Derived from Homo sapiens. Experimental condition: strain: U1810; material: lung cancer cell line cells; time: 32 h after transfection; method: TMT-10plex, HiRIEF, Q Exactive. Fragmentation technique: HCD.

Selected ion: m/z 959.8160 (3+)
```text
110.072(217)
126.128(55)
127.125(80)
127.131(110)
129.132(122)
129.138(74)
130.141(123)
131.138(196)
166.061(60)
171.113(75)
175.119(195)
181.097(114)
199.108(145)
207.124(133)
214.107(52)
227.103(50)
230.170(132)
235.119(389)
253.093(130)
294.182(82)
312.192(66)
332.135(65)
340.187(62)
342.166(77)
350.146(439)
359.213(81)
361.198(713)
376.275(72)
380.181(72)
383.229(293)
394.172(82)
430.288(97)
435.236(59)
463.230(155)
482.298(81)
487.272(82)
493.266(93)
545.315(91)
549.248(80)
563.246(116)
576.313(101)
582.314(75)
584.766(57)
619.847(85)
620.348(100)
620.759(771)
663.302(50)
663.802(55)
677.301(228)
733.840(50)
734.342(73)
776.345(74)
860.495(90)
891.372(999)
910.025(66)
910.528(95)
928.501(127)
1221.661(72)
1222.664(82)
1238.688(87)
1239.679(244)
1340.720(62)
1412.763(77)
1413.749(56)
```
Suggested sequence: TKEGAC(+57.02)EDPHDLLATPTPELLLDWR
Match probability: 0.90
Chemical formula: C126H197N33O42S | Calculated monoisotopic mass: 2876.4015 Da | Precursor error: +8.6 ppm | Explained intensity: 45% | Bond coverage: 10 of 24 | Protein: Ubiquitin carboxyl-terminal hydrolase 19 (USP19, O94966) | Species: Homo sapiens | Residues the ladder does not order: T1-E7, P9-H10, P16-D23
Annotated peaks:
```text
110.072(217) "imm. H"
126.128(55) "?"
127.125(80) "?"
127.131(110) "?"
129.132(122) "?"
129.138(74) "?"
130.141(123) "?"
131.138(196) "?"
166.061(60) "?"
171.113(75) "?"
175.119(195) "y1"
181.097(114) "?"
199.108(145) "?"
207.124(133) "?"
214.107(52) "?"
227.103(50) "?"
230.170(132) "?"
235.119(389) "?"
253.093(130) "?"
294.182(82) "?"
312.192(66) "?"
332.135(65) "?"
340.187(62) "internal PEL"
342.166(77) "b3-NH3"
350.146(439) "?"
359.213(81) "?"
361.198(713) "y2"
376.275(72) "?"
380.181(72) "?"
383.229(293) "?"
394.172(82) "?"
430.288(97) "?"
435.236(59) "?"
463.230(155) "?"
482.298(81) "?"
487.272(82) "?"
493.266(93) "?"
545.315(91) "?"
549.248(80) "?"
563.246(116) "b10^2+"
576.313(101) "?"
582.314(75) "?"
584.766(57) "?"
619.847(85) "?"
620.348(100) "y10^2+"
620.759(771) "b11^2+"
663.302(50) "?"
663.802(55) "?"
677.301(228) "b12^2+"
733.840(50) "b13^2+"
734.342(73) "b13^2+ M+1"
776.345(74) "b7"
860.495(90) "?"
891.372(999) "b8"
910.025(66) "?"
910.528(95) "?"
928.501(127) "?"
1221.661(72) "y10-H2O"
1222.664(82) "y10-NH3"
1238.688(87) "?"
1239.679(244) "y10"
1340.720(62) "y11"
1412.763(77) "?"
1413.749(56) "?"
```